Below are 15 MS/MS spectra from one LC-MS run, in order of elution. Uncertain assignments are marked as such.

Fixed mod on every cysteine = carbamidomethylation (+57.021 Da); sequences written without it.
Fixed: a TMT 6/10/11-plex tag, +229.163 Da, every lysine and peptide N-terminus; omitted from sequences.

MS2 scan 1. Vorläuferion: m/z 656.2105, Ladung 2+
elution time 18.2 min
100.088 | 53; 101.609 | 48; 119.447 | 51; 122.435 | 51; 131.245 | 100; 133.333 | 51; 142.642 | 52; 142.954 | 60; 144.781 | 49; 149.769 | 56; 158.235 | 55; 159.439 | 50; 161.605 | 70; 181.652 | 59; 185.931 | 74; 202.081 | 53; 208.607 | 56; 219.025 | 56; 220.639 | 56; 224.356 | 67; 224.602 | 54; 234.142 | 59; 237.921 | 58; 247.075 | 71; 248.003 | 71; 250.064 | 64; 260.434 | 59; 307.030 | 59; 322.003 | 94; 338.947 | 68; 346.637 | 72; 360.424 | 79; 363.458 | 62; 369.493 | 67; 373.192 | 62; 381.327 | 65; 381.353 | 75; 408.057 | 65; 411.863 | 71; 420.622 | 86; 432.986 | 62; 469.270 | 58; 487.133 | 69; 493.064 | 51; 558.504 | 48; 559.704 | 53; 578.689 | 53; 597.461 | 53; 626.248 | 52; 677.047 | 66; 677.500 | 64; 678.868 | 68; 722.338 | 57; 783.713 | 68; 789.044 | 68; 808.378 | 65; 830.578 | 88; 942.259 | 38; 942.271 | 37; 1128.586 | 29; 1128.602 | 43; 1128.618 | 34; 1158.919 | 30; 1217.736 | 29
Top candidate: unassigned

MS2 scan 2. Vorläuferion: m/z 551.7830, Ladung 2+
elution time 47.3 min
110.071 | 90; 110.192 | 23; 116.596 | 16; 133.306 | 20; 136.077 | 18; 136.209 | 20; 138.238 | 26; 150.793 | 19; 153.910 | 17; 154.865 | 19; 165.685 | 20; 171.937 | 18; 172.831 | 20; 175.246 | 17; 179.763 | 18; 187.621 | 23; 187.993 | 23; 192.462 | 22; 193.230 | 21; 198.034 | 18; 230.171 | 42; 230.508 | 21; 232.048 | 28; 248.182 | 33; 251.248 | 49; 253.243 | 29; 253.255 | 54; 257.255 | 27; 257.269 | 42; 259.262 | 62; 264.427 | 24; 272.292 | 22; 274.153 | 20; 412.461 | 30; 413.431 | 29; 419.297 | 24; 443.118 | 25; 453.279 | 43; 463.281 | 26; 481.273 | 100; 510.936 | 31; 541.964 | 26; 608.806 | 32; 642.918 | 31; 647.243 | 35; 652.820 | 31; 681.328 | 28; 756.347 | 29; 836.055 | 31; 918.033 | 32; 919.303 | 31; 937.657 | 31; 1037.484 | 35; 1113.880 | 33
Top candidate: none found

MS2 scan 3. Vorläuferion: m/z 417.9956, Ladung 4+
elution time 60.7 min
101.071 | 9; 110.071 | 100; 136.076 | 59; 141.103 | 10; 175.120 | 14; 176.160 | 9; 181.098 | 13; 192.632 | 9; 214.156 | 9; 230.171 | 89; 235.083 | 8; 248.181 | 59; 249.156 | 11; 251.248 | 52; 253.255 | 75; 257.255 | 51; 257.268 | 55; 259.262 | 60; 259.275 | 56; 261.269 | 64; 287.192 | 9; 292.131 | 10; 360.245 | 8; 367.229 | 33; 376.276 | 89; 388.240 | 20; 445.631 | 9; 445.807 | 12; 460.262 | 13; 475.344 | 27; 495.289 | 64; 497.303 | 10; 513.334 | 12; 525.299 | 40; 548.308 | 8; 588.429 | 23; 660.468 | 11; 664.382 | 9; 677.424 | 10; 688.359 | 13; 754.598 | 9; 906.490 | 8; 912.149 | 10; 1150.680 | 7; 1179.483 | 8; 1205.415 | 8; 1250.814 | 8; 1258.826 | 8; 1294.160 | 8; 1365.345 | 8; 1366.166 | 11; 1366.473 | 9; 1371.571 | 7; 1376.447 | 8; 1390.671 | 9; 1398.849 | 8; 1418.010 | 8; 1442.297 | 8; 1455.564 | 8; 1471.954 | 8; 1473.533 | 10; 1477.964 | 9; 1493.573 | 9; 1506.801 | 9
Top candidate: GTHYQIINHK - likely
Peak labels: 376.28: y1, 513.33: y2, 287.19: b1, 388.24: b2, 525.30: b3, 688.36: b4, 360.25: a2, 497.30: a3, 101.07: immonium Q, 110.07: immonium H, 136.08: immonium Y, 230.17: intact tag

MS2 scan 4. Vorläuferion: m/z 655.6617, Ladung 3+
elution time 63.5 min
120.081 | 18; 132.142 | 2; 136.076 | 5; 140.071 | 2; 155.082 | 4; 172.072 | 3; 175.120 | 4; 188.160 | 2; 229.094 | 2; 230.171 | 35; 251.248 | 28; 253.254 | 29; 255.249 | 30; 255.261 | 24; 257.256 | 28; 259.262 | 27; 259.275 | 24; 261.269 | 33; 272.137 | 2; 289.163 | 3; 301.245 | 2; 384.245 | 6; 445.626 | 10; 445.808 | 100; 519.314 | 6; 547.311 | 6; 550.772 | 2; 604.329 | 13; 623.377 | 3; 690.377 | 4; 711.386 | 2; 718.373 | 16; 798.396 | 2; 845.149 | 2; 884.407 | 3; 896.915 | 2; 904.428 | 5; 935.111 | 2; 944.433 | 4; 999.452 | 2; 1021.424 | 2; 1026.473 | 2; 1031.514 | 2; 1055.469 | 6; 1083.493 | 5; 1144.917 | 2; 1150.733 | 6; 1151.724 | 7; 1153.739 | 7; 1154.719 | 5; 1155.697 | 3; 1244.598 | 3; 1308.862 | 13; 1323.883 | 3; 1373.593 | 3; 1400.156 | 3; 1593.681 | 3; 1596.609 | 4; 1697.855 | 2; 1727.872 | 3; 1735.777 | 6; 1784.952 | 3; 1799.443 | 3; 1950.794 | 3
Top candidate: none found

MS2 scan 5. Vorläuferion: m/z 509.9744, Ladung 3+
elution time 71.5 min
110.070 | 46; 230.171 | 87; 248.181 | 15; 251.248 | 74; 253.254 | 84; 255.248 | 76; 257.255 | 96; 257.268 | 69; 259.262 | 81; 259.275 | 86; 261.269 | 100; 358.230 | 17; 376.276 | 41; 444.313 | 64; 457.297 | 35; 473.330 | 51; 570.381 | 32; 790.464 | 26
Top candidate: GAVLYGHQPK - very likely
Calculated monoisotopic mass: 1526.8975 Da | Error: +2.5 ppm | Residues whose order the peaks leave open: G1-A2, Y5-G6, H7-Q8
Peak labels: 376.28: y1, 473.33: y2, 358.23: b2, 457.30: b3, 570.38: b4, 790.46: b6, 110.07: immonium H, 230.17: intact tag

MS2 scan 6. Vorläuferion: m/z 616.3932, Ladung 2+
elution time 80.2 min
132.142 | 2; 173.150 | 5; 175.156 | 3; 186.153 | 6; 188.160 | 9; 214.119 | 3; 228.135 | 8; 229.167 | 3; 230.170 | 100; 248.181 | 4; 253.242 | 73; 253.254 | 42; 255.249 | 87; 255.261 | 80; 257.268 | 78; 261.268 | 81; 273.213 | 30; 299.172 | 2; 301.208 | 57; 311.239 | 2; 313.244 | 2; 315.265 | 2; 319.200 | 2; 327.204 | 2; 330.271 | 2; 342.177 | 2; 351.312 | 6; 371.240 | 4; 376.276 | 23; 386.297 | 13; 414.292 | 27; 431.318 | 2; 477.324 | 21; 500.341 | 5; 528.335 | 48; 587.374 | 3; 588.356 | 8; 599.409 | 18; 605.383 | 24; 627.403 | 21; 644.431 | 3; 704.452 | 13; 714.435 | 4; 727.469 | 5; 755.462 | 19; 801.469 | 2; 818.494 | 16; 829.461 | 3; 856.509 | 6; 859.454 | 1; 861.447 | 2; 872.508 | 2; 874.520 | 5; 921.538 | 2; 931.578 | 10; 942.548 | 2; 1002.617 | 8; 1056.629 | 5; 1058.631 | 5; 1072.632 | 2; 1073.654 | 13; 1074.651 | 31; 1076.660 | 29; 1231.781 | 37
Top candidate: AINVQTK - very likely
Calculated monoisotopic mass: 1230.7702 Da | Error: +1.4 ppm | Residues whose order the peaks leave open: none
Peak labels: 376.28: y1, 477.32: y2, 605.38: y3, 704.45: y4, 818.49: y5, 931.58: y6, 301.21: b1, 414.29: b2, 528.34: b3, 627.40: b4, 755.46: b5, 856.51: b6, 587.37: y3-18, 588.36: y3-17, 801.47: y5-17, 273.21: a1, 386.30: a2, 500.34: a3, 599.41: a4, 727.47: a5, 1231.78: prec, 327.20: INV internal, 342.18: NVQ internal, 230.17: intact tag

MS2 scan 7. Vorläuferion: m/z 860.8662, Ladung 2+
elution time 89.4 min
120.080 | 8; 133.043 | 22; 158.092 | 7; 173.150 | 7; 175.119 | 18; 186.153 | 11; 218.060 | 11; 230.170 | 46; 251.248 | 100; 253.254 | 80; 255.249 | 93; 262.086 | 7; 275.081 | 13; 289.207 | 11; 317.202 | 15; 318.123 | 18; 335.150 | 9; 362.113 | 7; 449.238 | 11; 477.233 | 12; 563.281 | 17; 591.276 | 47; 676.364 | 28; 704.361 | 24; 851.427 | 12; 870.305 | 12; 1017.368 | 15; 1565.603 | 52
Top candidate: SCNIFGCGCTCR - near certain
Calculated monoisotopic mass: 1719.7152 Da | Error: +1.5 ppm | Residues whose order the peaks leave open: G6-T10
Peak labels: 175.12: y1, 335.15: y2, 870.31: y7, 1017.37: y8, 317.20: b1, 477.23: b2, 591.28: b3, 704.36: b4, 851.43: b5, 158.09: y1-17, 318.12: y2-17, 289.21: a1, 449.24: a2, 563.28: a3, 676.36: a4, 275.08: GCG internal, 120.08: immonium F, 133.04: immonium C(cam), 230.17: intact tag

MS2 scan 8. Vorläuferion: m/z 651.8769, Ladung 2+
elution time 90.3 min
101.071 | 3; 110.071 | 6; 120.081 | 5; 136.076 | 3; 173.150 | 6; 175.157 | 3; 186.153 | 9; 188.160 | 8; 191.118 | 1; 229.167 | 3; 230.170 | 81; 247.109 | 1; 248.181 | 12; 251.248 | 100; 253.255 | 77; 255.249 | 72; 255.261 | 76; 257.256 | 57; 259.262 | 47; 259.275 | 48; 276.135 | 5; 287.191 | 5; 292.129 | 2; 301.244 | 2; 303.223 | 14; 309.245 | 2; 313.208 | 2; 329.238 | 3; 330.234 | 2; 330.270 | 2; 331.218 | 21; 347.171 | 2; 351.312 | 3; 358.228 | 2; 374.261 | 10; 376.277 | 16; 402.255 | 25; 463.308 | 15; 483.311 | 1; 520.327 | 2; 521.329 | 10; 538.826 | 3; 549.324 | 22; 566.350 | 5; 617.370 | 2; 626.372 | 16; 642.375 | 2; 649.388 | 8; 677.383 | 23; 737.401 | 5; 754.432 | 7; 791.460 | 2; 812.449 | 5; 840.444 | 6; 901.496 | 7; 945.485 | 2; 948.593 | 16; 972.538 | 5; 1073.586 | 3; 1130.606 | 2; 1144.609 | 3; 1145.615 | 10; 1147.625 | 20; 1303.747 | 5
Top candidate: TAFQYSK - very likely
Calculated monoisotopic mass: 1301.7385 Da | Error: +0.5 ppm | Residues whose order the peaks leave open: none
Peak labels: 376.28: y1, 463.31: y2, 626.37: y3, 754.43: y4, 901.50: y5, 972.54: y6, 331.22: b1, 402.26: b2, 549.32: b3, 677.38: b4, 840.44: b5, 737.40: y4-17, 303.22: a1, 374.26: a2, 521.33: a3, 649.39: a4, 812.45: a5, 347.17: AFQ internal, 101.07: immonium Q, 120.08: immonium F, 136.08: immonium Y, 230.17: intact tag

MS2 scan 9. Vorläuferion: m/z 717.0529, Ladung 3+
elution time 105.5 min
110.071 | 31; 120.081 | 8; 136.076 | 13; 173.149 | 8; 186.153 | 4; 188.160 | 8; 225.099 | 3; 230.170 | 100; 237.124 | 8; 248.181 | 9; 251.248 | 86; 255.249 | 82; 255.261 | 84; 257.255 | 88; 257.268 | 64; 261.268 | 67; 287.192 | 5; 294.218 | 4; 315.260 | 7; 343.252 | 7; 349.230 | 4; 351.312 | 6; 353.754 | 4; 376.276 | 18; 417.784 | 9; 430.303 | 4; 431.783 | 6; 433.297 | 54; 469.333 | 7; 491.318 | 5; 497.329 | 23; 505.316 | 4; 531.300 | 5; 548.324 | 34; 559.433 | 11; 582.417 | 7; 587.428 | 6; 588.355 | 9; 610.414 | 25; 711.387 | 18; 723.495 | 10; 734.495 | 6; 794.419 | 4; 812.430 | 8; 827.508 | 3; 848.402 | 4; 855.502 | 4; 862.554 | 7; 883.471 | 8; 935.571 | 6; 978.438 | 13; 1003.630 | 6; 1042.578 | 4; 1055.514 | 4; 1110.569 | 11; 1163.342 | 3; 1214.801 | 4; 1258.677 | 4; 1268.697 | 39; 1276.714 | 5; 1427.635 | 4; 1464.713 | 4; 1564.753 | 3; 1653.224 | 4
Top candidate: GPLIIPDHVMSQQQSNR - long shot
Peak labels: 978.44: y8, 883.47: y15^2+, 287.19: b1, 497.33: b3, 610.41: b4, 723.50: b5, 935.57: b7, 469.33: a3, 582.42: a4, 711.39: prec-17^3+, 110.07: immonium H, 230.17: intact tag

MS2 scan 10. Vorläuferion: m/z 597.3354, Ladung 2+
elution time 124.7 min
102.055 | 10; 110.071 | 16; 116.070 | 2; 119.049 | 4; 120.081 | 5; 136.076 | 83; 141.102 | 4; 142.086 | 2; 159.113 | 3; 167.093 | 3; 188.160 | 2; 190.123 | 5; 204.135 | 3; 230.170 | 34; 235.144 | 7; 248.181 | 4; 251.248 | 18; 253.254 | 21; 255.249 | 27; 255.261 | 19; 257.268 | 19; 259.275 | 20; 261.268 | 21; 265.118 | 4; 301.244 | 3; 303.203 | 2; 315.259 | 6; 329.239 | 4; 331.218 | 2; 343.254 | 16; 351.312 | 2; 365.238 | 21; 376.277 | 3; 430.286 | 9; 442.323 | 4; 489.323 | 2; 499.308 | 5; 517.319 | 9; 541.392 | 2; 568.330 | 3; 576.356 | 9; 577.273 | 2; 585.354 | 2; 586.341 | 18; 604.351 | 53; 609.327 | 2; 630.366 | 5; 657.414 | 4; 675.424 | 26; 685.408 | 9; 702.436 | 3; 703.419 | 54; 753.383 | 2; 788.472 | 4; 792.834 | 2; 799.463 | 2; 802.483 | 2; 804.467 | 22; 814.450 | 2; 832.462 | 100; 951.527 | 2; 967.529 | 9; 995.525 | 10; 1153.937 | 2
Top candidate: unknown

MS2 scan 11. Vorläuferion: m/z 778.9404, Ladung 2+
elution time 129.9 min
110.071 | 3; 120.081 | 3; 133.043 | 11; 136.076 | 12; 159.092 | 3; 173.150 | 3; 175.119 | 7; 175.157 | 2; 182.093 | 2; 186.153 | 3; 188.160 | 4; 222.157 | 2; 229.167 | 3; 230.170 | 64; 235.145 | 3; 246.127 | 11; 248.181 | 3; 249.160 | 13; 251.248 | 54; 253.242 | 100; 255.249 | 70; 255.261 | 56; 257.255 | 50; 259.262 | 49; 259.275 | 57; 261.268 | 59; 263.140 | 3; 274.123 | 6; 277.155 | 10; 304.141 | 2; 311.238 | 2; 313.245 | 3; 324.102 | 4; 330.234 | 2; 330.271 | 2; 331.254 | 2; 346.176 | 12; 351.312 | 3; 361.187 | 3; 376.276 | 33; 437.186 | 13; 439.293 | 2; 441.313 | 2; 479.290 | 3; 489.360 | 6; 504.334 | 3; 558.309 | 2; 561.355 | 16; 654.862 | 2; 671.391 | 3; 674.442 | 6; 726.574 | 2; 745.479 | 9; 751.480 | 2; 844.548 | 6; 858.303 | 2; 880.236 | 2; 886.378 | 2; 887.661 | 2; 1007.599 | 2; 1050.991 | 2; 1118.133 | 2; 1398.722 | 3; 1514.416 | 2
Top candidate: no confident match

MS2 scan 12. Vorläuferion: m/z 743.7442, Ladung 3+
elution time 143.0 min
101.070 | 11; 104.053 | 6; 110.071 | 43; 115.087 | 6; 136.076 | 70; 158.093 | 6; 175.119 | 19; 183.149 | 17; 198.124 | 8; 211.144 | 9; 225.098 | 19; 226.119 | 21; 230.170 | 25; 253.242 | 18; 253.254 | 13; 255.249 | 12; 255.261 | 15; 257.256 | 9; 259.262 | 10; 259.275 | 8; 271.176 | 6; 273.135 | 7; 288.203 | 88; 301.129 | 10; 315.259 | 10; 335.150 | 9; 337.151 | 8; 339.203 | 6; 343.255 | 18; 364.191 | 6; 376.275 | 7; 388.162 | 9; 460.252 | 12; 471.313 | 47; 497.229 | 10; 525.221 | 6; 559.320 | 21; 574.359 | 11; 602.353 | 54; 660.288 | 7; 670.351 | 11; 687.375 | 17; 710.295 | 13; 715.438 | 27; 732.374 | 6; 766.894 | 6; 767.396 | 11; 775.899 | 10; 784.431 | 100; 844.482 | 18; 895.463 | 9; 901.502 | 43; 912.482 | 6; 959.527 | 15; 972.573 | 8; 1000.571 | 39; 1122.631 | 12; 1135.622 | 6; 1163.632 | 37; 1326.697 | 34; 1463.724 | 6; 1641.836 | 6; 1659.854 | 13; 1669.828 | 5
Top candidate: no confident match

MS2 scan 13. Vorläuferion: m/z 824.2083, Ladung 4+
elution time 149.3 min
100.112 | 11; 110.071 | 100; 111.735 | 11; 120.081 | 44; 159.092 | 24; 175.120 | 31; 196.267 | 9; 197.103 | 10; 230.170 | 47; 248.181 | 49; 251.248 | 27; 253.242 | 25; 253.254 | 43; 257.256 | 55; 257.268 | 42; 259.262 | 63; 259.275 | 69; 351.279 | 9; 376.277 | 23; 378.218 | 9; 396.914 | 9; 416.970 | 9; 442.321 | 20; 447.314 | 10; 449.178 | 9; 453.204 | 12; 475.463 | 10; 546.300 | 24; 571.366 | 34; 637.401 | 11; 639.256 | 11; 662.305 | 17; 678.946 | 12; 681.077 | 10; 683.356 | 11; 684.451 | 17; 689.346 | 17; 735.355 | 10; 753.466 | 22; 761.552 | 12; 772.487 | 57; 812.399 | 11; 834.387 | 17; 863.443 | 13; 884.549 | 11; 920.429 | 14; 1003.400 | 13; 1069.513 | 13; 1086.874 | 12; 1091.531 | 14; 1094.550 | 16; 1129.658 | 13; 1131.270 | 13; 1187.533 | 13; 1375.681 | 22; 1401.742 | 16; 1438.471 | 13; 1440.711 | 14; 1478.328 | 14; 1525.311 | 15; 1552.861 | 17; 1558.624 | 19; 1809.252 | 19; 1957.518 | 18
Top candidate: not identified

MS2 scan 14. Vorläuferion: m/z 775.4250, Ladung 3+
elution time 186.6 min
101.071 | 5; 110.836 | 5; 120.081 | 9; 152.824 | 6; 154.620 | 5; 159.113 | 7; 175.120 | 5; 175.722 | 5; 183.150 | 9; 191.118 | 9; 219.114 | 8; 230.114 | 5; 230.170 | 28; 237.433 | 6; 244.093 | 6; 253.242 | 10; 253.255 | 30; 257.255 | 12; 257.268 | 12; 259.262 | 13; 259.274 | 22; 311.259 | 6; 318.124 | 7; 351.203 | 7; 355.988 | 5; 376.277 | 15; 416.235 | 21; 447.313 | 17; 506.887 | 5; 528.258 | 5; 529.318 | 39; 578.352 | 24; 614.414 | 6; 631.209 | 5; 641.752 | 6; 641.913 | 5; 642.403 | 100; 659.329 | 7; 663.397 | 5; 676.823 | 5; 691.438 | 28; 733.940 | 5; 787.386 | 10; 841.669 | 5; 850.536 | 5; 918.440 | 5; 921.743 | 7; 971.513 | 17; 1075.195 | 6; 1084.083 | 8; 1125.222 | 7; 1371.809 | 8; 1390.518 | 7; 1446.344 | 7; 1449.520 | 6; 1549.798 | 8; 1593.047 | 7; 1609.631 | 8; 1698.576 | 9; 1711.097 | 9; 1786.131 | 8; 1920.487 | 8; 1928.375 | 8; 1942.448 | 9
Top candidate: ADLLPLASVEDALQNPLCR - toss-up; alternatively ADLLPLASVQDALQNPLCR isolated at M+1 - long shot
Peak labels under the best match: 175.12: y1, 659.33: y5, 787.39: y6, 971.51: y8, 416.24: b2, 529.32: b3, 642.40: b4, 318.12: y2-17, 528.26: y4-17, 101.07: immonium Q, 230.17: intact tag

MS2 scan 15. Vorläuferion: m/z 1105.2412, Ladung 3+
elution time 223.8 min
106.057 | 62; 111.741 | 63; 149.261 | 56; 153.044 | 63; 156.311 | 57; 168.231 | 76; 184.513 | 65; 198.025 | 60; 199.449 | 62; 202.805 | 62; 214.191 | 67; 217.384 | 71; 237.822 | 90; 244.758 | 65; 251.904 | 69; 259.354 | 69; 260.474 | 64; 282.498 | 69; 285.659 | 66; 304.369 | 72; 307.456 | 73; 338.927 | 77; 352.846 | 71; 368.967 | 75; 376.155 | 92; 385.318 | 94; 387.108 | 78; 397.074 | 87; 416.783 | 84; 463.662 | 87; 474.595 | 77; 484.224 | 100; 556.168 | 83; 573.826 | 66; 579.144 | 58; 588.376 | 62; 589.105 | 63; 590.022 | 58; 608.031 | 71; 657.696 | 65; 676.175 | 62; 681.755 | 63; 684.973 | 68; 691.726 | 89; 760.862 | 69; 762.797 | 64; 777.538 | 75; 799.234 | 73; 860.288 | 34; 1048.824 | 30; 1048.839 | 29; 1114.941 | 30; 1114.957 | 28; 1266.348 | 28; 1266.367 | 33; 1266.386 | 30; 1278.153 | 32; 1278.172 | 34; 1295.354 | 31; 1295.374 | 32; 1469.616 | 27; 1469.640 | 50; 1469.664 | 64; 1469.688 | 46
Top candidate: unknown

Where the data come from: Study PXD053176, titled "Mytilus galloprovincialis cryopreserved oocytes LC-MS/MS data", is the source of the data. The biological source of the sample is Mytilus galloprovincialis. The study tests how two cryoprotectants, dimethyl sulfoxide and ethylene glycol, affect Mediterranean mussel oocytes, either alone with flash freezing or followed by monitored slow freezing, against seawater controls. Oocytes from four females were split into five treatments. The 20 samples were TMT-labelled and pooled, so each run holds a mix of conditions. The sample: material: oocytes; multiplexed conditions: seawater control, DMSO 1.5 M, ethylene glycol 1.5 M, each cryoprotectant with flash freezing or monitored slow freezing; fraction: 6. Proteolysis: trypsin. The measurements were made on LTQ Orbitrap Elite.